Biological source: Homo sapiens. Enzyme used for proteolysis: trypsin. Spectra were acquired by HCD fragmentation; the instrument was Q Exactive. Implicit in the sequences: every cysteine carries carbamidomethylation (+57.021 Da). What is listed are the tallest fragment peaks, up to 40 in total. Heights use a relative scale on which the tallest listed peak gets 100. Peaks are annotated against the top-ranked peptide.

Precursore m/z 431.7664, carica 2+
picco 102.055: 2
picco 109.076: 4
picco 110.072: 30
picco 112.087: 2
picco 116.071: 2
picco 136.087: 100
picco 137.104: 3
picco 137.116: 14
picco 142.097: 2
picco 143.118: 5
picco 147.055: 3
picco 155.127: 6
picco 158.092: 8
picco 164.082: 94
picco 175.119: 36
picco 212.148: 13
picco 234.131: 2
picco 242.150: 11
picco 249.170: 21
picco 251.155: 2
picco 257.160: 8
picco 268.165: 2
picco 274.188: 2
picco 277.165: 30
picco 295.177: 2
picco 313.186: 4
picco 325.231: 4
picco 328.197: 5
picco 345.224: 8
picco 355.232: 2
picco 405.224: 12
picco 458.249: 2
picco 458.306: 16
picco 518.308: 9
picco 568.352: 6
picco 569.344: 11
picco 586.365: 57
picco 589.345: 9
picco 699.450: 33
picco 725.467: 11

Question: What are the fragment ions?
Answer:
175.119 y1 +R
345.224 y3 +GL
458.306 y4 +L
268.165 b3 +GLP
405.224 b4 +H
518.308 b5 +L
158.092 y1-NH3
328.197 y3-NH3
143.118 a2
110.072 imm. H
112.087 imm. R-NH3

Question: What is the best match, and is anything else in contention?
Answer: GLPHLGLR
Estimated probability: 90%
Other contenders: none close

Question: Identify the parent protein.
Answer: Putative uncharacterized protein encoded by LINC00472 (LINC00472, Q9H8W2), residues 109 to 116.

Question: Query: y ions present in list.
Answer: y1, y3 and y4.